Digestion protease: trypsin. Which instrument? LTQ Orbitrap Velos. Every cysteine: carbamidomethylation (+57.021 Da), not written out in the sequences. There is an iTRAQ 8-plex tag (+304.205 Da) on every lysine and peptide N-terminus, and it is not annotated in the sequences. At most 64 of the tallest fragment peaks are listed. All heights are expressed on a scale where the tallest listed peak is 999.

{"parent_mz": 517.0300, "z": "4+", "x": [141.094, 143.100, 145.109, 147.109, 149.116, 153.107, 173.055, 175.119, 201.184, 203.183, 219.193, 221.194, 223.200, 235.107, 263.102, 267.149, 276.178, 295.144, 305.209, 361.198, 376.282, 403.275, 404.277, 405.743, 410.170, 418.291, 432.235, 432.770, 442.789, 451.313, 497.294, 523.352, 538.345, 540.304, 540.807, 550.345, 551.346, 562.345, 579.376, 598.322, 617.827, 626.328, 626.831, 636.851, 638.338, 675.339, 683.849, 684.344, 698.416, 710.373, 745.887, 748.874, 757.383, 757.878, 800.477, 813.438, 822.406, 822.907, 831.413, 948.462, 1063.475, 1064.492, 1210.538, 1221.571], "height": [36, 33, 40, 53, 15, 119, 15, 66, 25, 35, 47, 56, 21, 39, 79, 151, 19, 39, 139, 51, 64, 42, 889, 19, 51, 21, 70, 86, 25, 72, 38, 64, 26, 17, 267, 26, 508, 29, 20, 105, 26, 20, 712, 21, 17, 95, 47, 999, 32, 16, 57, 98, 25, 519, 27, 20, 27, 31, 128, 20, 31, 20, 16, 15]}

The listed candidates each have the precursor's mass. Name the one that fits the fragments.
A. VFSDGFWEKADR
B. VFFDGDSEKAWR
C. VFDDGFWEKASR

B

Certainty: 99%
Peak assignments: y1+ (175.119), y2+ (361.198), y3+ (432.235), y4++ (432.770), y5++ (497.294), y6++ (540.807), y7++ (598.322), y8++ (626.831), y9++ (684.344), y10++ (757.878), y11++ (831.413), b1+ (404.277), b2+ (551.346), b3+ (698.416), b4+ (813.438), y8-H2O++ (617.827), y9-H2O++ (675.339), y10-H2O++ (748.874), y11-H2O++ (822.406), y11-NH3++ (822.907), a1+ (376.282), a2+ (523.352), internal DG (173.055), internal FD-CO (235.107), internal FD (263.102), internal FF-CO (267.149), internal FF (295.144), internal FFD (410.170), internal EK (562.345), whole tag (305.209)